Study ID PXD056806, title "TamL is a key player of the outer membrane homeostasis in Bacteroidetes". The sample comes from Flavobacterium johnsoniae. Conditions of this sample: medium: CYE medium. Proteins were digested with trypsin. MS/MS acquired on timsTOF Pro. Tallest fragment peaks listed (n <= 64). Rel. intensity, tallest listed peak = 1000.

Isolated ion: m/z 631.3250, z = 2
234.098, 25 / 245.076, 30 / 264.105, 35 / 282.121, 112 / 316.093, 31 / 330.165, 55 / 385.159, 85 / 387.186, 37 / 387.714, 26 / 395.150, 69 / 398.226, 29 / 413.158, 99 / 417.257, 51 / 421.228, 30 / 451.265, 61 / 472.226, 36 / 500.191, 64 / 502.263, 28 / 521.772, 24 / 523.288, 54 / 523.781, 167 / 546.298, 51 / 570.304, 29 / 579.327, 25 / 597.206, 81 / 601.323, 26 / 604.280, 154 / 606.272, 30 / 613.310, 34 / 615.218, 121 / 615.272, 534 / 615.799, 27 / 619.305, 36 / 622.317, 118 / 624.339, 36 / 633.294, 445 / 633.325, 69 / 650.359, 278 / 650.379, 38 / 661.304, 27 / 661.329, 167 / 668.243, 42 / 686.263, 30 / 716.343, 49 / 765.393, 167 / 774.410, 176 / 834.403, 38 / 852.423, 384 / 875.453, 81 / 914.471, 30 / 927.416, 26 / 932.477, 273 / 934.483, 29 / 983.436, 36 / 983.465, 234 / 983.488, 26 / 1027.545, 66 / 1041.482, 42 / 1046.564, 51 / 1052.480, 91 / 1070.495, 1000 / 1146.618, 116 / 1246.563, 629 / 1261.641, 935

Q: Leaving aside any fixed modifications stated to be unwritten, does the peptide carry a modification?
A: No modification to report.

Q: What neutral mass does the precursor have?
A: The value is 1260.635 Da, the product of (m/z − 1.00728) and 2.

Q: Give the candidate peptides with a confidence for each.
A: DTIGTIDEGGKR
Estimated probability: 99%

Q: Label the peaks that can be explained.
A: 417.26: y4; 546.30: y5; 661.33: y6; 774.41: y7; 387.71: y7^2; 875.45: y8; 932.48: y9; 523.29: y10^2; 1146.62: y11; 330.17: b3; 387.19: b4; 601.32: b6; 716.34: b7; 914.47: y9-H2O; 1027.55: y10-H2O; 1070.50: b11-NH3; 622.32: p-H2O^2; 1261.64: p

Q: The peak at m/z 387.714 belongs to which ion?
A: m/z: 387.714 | Ion: y7^2 | Description: the last 7 residues (IDEGGKR), charge 2+

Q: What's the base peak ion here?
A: m/z 1070.495 is due to b11-NH3, that is, the first 11 residues (DTIGTIDEGGK), charge 1+ after loss of ammonia.

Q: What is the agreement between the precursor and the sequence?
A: Calc. m/z 631.3228, error +3.5 ppm.